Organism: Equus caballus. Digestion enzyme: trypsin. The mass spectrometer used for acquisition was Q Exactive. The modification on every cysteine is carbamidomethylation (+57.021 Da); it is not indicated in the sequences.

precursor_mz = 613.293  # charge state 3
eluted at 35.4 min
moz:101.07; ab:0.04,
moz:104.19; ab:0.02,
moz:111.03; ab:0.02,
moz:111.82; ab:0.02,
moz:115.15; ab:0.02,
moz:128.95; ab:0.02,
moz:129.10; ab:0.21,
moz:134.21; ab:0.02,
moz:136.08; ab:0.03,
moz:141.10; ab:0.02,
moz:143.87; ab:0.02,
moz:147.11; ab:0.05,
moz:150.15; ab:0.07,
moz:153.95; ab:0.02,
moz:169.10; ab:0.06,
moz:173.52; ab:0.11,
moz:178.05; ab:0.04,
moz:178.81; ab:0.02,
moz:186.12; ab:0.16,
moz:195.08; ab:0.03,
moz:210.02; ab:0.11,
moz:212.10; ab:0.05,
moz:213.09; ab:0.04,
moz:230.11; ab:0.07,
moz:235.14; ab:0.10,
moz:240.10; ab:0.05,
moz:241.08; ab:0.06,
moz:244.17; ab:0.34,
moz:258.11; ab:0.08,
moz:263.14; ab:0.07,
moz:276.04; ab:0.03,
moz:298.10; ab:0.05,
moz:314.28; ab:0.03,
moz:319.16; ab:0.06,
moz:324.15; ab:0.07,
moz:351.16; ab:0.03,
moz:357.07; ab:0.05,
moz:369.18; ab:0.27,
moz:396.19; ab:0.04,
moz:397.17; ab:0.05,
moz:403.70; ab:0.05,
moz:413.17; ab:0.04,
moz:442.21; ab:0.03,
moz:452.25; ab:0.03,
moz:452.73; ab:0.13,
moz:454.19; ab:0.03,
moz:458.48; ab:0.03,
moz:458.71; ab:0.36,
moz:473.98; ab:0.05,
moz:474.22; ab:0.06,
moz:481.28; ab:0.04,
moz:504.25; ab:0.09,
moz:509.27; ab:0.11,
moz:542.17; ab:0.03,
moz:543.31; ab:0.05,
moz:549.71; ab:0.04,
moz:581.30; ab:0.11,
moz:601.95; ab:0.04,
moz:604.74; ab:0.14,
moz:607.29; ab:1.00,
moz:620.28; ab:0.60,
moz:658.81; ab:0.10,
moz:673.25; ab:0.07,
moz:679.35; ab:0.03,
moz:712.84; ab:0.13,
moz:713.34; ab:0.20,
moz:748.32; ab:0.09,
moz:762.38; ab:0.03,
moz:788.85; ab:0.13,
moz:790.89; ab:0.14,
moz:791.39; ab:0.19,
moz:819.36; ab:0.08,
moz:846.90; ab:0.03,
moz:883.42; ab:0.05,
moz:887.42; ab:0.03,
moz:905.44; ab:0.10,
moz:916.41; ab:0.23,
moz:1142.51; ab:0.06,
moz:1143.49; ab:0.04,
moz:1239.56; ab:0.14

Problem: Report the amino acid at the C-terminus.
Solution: K, lysine.

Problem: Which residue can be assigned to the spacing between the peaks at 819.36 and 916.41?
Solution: The separation is 97.05, consistent with proline (P) at residue mass 97.05.

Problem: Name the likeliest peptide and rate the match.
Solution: QEGVGKPPEPAEDMEPK - 99%

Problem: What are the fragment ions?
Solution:
607.29 → p-H2O^3+
620.28 → y11^2+
458.71 → y8^2+
244.17 → y2
916.41 → y8
129.10 → y1-H2O
713.34 → y13^2+ iso1
791.39 → y15^2+ iso1
186.12 → int(GK)
790.89 → y15^2+
1239.56 → y11
452.73 → b9-H2O^2+
788.85 → b15-H2O^2+
712.84 → y13^2+
581.30 → b6-H2O
658.81 → b13-H2O^2+
905.44 → b9-NH3
504.25 → y4
748.32 → y6
258.11 → b2
819.36 → y7
324.15 → int(PPE)
673.25 → int(PAEDME)
230.11 → a2
1142.51 → y10
169.10 → int(PA)
241.08 → b2-NH3
240.10 → b2-H2O
147.11 → y1
298.10 → b3-NH3
397.17 → b4-NH3
413.17 → int(PAED)
101.07 → a1
396.19 → b4-H2O
846.90 → y16-NH3^2+
679.35 → b7-NH3
454.19 → b5-NH3
452.25 → int(KPPE)
762.38 → y14^2+
141.10 → int(PA-CO)

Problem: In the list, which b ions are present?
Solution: b2.

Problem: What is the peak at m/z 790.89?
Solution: You are looking at y15^2+ at m/z 790.89, which corresponds to the last 15 residues (GVGKPPEPAEDMEPK), charge 2+.

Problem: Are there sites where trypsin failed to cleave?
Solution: No.